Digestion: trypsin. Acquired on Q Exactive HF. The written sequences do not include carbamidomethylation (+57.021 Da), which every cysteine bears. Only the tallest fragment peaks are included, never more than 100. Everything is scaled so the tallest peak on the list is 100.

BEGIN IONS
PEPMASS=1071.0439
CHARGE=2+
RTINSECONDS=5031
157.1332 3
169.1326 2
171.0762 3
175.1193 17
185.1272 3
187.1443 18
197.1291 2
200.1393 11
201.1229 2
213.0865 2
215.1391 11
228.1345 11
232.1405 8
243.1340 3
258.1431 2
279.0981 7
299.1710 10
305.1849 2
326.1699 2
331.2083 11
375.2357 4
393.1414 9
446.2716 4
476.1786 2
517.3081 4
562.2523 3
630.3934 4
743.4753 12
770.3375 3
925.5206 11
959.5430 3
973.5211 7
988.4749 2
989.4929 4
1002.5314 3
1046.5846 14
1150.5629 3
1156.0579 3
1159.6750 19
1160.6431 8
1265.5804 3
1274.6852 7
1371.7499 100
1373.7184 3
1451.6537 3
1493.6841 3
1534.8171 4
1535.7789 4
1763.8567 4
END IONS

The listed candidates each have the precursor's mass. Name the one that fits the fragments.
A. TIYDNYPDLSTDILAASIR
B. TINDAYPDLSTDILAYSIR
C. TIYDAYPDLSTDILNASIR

A - TIYDNYPDLSTDILAASIR. b and y ion matches: 15 for A, 3 for B and 5 for C.

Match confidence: 99%
Ions assigned: y13+ 1371.7499; y11+ 1159.6750; a2+ 187.1443; y1+ 175.1193; y10+ 1046.5846; y7+ 743.4753; b2+ 215.1391; internal YDN 393.1414; internal YD 279.0981; y12+ 1274.6852; y16+ 1763.8567; y5+ 517.3081; y3+ 375.2357; y6+ 630.3934; y4+ 446.2716; y14+ 1534.8171; internal LA 185.1272; b11-H2O+ 1265.5804; y9+ 959.5430; b13-H2O+ 1493.6841; b6+ 770.3375; internal LA-CO 157.1332; b2-H2O+ 197.1291; internal LS 201.1229; internal PDL 326.1699; internal PD 213.0865